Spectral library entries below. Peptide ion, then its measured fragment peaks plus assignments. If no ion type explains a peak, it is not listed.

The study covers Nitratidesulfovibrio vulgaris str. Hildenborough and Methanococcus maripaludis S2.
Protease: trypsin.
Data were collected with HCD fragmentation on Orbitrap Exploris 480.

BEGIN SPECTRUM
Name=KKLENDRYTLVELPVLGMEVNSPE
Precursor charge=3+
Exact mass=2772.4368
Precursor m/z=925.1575
#M/Z RelativeIntensity Annotation
104.053 6 immonium M
129.103 26 b2(2+)
136.076 10 immonium Y
245.114 100 y2
332.147 17 y3
680.886 8 b11(2+)
745.408 24 b12(2+)
801.950 37 b13(2+)
850.478 8 b14(2+)
900.012 21 b15(2+)
956.550 17 b16(2+)
985.063 22 b17(2+)
1050.586 12 b18(2+)
1115.113 26 b19(2+)
1164.642 16 b20(2+)
1221.657 13 b21(2+)
1256.163 8 b22-H2O(2+)
1265.176 27 b22(2+)
1602.894 8 b13
END SPECTRUM
Estimated probability: 99%

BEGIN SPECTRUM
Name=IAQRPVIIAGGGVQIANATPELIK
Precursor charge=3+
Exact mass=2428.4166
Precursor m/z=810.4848
#M/Z RelativeIntensity Annotation
101.071 18 immonium Q
129.103 25 y1-H2O
147.113 15 y1
340.190 14 internal PEL
342.179 11 internal GGVQ
446.296 14 b8(2+)
469.290 11 b4
481.813 12 b9(2+)
510.325 10 b10(2+)
538.836 18 b11(2+)
567.346 50 b12(2+)
590.344 14 y11-H2O(2+)
599.380 66 y5
616.881 17 b13(2+)
665.414 15 b6
680.911 19 b14(2+)
700.428 30 y6
737.453 12 b15(2+)
771.468 22 y7
778.498 44 b7
865.515 11 b18(2+)
885.509 58 y8
891.583 41 b8
939.524 10 y9-NH3
956.546 100 y9
962.620 31 b9
1019.650 15 b10
1069.632 42 y10
1076.666 17 b11
1133.685 73 b12
1180.667 17 y11-NH3
1197.692 31 y11
1204.762 18 a13
1232.753 46 b13
1360.816 17 b14
END SPECTRUM
Estimated probability: 99%

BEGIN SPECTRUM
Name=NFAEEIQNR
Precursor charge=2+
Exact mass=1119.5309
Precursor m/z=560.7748
#M/Z RelativeIntensity Annotation
102.055 6 immonium E
120.081 27 immonium F
173.093 6 internal AE-CO
175.120 17 y1
201.087 7 internal AE
234.125 64 a2
262.120 24 b2
333.155 13 b3
417.222 14 y3
530.307 21 y4
659.350 32 y5
770.379 7 y6-H2O
788.392 52 y6
859.431 100 y7
END SPECTRUM
Estimated probability: 99%